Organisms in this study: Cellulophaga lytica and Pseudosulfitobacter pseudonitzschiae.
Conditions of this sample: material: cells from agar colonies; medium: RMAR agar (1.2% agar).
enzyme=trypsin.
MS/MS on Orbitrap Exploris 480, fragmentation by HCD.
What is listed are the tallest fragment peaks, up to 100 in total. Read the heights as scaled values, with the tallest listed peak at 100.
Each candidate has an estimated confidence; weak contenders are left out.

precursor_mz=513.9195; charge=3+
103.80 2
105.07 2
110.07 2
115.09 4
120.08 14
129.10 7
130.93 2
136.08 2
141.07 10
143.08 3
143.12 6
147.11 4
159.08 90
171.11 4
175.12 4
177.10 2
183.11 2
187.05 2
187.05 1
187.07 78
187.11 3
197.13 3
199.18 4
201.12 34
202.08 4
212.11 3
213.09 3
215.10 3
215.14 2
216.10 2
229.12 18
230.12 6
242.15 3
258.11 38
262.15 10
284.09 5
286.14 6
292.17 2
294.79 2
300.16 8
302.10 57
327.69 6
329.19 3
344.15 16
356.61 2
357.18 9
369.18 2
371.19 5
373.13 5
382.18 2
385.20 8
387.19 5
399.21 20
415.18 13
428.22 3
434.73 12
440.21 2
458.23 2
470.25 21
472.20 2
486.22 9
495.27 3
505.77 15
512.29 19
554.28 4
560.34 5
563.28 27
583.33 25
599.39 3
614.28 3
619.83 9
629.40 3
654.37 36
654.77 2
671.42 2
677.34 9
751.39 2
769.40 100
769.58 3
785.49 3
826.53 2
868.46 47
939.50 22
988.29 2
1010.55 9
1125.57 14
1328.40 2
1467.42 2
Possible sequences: {"DADIDAAVDAALHSR": "99%"}
Modifications: none
Formula: C63H102N20O25
Precursor mass error: +2.7 ppm
Matched intensity: 85%
Protein match: Lactaldehyde dehydrogenase (Celly_0411, F0RIC0)
Protein positions: 263-277
Species: Cellulophaga lytica
Measured neutral mass: 1538.737 Da
Residues the ladder does not order: D1-A2
Ion assignments: {"y1+": 175.12, "y2+": 262.15, "y3+": 399.21, "y4+": 512.29, "y5+": 583.33, "y5++": 292.17, "y6+": 654.37, "y6++": 327.69, "y7+": 769.40, "y7++": 385.20, "y8+": 868.46, "y8++": 434.73, "y9+": 939.50, "y9++": 470.25, "y10+": 1010.55, "y10++": 505.77, "y11+": 1125.57, "y11++": 563.28, "y12++": 619.83, "y13++": 677.34, "b2+": 187.07, "b3+": 302.10, "b4+": 415.18, "y4-NH3+": 495.27, "y7-H2O+": 751.39, "y11-H2O++": 554.28, "b3-H2O+": 284.09, "a2+": 159.08, "a4+": 387.19, "internal AA-CO": 115.09, "internal AA": 143.08, "internal AV-CO": 143.12, "internal AV": 171.11, "internal DI-CO": 201.12, "internal VD": 215.10, "internal DI": 229.12, "internal AAV": 242.15, "internal DAA": 258.11, "internal AVD": 286.14, "internal ADI": 300.16, "internal DID": 344.15, "internal DAAV": 357.18, "internal IDAA": 371.19, "imm. H": 110.07}